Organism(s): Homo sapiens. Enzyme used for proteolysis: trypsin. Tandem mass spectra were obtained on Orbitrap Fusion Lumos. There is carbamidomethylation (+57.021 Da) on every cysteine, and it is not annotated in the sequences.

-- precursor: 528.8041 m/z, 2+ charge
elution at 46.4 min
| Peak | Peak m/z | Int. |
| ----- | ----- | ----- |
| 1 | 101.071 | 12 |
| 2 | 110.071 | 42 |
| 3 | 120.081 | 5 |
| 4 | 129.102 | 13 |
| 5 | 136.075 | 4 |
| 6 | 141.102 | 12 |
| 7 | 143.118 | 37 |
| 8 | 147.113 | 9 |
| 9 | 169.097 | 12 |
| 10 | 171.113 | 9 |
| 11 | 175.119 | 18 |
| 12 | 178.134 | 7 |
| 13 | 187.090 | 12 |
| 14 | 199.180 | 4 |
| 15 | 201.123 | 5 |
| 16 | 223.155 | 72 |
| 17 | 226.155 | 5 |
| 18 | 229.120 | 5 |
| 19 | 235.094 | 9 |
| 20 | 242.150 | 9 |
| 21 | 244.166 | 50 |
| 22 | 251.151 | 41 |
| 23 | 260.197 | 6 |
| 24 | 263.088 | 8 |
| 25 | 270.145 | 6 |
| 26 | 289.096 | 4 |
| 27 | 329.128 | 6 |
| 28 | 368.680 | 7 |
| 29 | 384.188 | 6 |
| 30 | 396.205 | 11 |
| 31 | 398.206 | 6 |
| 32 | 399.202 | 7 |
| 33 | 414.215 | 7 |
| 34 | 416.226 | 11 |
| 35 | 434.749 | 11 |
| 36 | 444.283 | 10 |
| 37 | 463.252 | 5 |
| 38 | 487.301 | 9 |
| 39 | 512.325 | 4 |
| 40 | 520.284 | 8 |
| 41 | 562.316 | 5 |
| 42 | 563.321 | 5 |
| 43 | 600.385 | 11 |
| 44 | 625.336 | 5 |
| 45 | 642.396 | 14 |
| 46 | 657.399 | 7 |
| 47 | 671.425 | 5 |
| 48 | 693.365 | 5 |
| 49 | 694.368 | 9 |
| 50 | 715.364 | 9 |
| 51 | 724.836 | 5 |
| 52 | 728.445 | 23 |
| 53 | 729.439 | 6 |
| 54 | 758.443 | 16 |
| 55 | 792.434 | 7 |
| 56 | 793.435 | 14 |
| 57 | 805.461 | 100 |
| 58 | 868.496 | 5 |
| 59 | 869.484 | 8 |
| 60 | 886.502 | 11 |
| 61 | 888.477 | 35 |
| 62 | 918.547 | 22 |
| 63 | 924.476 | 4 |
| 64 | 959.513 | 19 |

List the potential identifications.
GLQTNVSIPK
Probability: 99%

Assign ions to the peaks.
- 101.071: imm(Q)
- 129.102: y1-H2O
- 143.118: a2
- 147.113: y1
- 171.113: b2
- 226.155: y2-H2O
- 244.166: y2
- 434.749: y8-H2O²⁺
- 444.283: y4
- 657.399: y6
- 758.443: y7
- 868.496: y8-H2O
- 886.502: y8
Looks chimeric with: HIYLLPSGR/2 at m/z 528.30, with y1 175.119, b2 251.151, b3 414.215, y4 416.226, y6 642.396, y7 805.461, y8 918.547